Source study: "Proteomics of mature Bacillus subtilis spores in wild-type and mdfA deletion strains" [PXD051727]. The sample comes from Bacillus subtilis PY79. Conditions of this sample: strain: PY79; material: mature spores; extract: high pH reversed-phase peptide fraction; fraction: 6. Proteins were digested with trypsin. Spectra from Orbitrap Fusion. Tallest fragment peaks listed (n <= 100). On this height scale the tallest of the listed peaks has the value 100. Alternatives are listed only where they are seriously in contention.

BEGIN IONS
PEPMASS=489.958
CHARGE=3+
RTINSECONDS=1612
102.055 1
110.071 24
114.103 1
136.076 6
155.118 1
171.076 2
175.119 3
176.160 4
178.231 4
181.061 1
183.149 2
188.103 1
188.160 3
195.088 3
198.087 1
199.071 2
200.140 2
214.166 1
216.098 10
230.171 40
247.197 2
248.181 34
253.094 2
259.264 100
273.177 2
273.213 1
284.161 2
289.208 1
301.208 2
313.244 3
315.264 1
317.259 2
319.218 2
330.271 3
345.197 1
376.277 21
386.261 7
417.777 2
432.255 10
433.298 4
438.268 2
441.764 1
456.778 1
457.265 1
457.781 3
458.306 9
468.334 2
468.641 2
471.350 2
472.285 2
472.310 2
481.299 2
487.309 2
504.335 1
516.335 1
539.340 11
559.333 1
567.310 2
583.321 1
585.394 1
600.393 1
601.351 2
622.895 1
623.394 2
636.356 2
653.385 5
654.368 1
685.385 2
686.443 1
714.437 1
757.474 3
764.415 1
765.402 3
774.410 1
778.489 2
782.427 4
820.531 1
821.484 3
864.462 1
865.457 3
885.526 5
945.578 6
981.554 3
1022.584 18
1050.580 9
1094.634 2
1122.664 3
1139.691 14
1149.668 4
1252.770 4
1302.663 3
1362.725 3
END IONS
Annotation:
376.277: y1 +K(tmt)
539.340: y2 +Y
653.385: y3 +N
782.427: y4 +E
1139.691: y5 +K(tmt)
1252.770: y6 +I
216.098: b2 +TN
686.443: b4 +IK(tmt)
636.356: y3-NH3
764.415: y4-H2O
765.402: y4-NH3
1122.664: y5-NH3
198.087: b2-H2O
199.071: b2-NH3
188.103: a2
102.055: imm. E
136.076: imm. Y
230.171: whole tag
Possible identities:
#1 TNIK(tmt)ENYK(tmt)	99%
Mods: a TMT 6/10/11-plex tag on K4 and a TMT 6/10/11-plex tag on K8; Monoisotopic mass: 1466.8499 Da; Explained intensity: 27%; Bond coverage: 6 of 7; Species: Bacillus subtilis; Observed mass: 1466.852 Da; Order taken from the database: T1-N2